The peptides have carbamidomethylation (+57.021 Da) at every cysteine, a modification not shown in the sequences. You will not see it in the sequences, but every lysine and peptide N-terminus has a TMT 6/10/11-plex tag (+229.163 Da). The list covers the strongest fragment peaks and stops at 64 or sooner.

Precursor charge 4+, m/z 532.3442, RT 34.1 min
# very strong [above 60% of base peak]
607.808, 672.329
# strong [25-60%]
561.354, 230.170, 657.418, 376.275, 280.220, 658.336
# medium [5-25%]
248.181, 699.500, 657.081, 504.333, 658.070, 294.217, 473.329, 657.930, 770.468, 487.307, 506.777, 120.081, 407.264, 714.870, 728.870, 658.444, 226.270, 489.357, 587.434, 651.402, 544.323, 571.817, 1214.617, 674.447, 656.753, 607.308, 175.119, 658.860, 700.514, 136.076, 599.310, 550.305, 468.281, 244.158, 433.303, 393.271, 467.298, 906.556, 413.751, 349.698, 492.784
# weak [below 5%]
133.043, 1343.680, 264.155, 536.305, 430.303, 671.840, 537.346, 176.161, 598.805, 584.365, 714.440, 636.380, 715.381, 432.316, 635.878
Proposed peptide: KPEPCKPILK
How sure: 95%
Formula: C87[13C]16H176N18[15N]4O22S; Bond coverage: 5 of 9; Taxon: Homo sapiens; Stretches of unproven order: P2-E3, P4-K6, P7-I8
Annotated peaks: tag ion (230.170); y7 2+ (657.418); y1 (376.275); y4 (699.500); b1 2+ (294.217); y9 2+ (770.468); b3 2+ (407.264); y2 (489.357); b1 (587.434); immonium C(cam) (133.043); b9 3+ (584.365); b6 2+ (714.440)

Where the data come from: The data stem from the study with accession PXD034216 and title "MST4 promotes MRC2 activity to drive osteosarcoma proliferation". organism=Homo sapiens. Sample details: strain: SaOS-2; material: osteosarcoma cells; tmt mix: MST4 overexpression and empty vector control, three replicates each. Protein digestion was performed with trypsin. MS2 spectra: HCD, acquired on Orbitrap Fusion.